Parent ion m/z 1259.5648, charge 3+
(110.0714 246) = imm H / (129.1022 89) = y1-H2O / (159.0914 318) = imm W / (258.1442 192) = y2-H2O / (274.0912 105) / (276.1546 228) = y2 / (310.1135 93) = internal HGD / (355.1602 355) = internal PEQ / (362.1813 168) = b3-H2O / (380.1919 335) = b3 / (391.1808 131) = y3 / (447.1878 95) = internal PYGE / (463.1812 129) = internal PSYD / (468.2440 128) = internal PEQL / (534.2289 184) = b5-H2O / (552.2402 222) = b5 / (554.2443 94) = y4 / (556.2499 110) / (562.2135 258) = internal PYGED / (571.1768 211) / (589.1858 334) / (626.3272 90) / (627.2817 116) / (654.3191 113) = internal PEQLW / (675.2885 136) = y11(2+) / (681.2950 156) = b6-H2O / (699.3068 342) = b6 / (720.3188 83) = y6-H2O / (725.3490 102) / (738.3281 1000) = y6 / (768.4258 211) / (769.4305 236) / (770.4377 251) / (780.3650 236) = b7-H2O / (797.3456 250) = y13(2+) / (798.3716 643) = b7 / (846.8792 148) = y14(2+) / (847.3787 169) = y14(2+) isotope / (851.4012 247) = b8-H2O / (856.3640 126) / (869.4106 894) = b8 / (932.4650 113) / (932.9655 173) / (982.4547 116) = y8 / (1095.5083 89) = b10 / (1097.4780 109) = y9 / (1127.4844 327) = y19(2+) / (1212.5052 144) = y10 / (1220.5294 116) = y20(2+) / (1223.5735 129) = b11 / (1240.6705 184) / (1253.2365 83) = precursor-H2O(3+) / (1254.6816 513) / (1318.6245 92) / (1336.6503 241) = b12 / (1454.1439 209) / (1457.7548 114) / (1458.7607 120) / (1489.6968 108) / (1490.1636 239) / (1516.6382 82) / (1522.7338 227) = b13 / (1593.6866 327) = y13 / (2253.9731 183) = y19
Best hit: ELHGDFVAPEQLWPYGEDVPFHDDLMPSYDEK with an M+1 precursor - fairly high, 90%
PTMs: none
Molecular formula: C173H239N39O55S
Calculated mass: 3774.6824 Da
Cleavages seen: 19 of 31
From protein: Protein O-mannose kinase (POMK, Q9H5K3)
Location: 248-279
Organism: Homo sapiens
Measured neutral mass: 3775.673 Da (M+1 peak)

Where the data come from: The sample originates from Homo sapiens. Peptides were produced with trypsin as the protease. How were the ions fragmented? By HCD.